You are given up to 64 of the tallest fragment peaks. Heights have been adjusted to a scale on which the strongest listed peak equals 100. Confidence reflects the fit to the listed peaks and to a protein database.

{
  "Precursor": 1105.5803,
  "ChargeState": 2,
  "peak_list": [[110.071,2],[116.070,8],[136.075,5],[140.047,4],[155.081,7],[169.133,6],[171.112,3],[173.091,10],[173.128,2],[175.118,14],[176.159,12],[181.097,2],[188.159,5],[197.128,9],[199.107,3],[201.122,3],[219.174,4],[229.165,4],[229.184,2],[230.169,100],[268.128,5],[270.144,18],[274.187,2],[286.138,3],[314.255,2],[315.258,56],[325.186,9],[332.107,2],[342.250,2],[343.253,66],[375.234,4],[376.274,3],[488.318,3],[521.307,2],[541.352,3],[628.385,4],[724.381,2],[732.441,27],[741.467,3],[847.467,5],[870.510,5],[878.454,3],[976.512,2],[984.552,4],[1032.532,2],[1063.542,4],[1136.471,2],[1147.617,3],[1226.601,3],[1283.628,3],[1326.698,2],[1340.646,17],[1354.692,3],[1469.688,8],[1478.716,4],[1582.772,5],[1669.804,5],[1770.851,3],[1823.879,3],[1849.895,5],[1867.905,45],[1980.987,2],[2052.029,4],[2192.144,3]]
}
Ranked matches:
* (tmt)-IPTSLEGGYSEDMLLTVR (prob. 99%)
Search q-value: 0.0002 | From protein: non-specific serine/threonine protein kinase (NEMVEDRAFT_v1g199941, A7RP15) | Position in protein: 250-267 | Taxon: Nematostella vectensis | Observed mass: 2209.146 Da
Fragment annotation:
136.08,Imm-Y
171.11,int. PT-CO
173.13,int. SL-CO
175.12,y1
181.10,int. PT-H2O
199.11,int. PT
201.12,int. SL
230.17,tag ion
268.13,int. PTS-H2O
274.19,y2
286.14,int. PTS
315.26,a1
332.11,int. SED
343.25,b1
375.23,y3
488.32,y4
541.35,b3
628.39,b4
732.44,y6
741.47,b5
847.47,y7
870.51,b6
976.51,y8
984.55,b8
1063.54,y9
1147.62,b9
1226.60,y10
1283.63,y11
1340.65,y12
1469.69,y13
1478.72,b12
1582.77,y14
1669.80,y15
1770.85,y16
1849.90,y17-H2O
1867.91,y17

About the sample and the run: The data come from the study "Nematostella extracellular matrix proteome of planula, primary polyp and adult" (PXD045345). The sample originates from Nematostella vectensis. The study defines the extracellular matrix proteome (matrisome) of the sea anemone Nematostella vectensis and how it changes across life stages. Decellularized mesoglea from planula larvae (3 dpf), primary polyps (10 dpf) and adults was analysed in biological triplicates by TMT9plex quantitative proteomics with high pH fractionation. Recorded for this sample: material: decellularized mesoglea (extracellular matrix). Peptides were produced with trypsin as the protease. Source instrument: Q Exactive.